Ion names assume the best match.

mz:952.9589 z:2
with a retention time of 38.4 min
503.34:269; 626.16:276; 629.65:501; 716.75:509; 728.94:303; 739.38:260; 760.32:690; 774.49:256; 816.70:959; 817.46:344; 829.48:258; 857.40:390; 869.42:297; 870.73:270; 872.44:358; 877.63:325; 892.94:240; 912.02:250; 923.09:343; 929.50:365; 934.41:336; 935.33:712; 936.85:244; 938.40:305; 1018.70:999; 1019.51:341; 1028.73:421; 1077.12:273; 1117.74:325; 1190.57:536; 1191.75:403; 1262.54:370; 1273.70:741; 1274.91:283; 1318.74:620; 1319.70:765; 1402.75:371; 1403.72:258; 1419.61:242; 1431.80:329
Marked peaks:
503.34,y4
1018.70,y8
1190.57,y10 +GD
1318.74,y12 +GA
1431.80,y13 +L
716.75,y13²⁺
816.70,y15²⁺ +IS
1273.70,b13
1402.75,b14 +E
869.42,b10-H2O
1019.51,y8 iso1
1191.75,y10 iso1
1403.72,b14 iso1
Assignment: GTDISLGAGDKEEEQEVK (confidence 90%)
Chemical formula: C78H129N21O34
Precursor mass error: +1.1 ppm
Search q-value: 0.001
Source protein: Protein translocase subunit SecA 2 (secA2, Q183M9)
Location: 489-506
Species: Clostridioides difficile
Order taken from the database: G1-D3, I4-S5, G7-A8, G9-D10, K11-E13, Q15-K18

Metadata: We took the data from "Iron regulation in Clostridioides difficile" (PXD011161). Material from Clostridioides difficile 050-P50-2011 was analysed. The sample: material: cells (cytoplasmic proteome); genotype: wild type; treatment: high iron; dose: 15 µM iron; time: exponential growth phase; medium: Clostridium difficile minimal medium (CDMM). Protease: trypsin. Fragment spectra were generated by CID and measured on LTQ Orbitrap Elite. Fragment masses are of low resolution, good to about 0.5 m/z.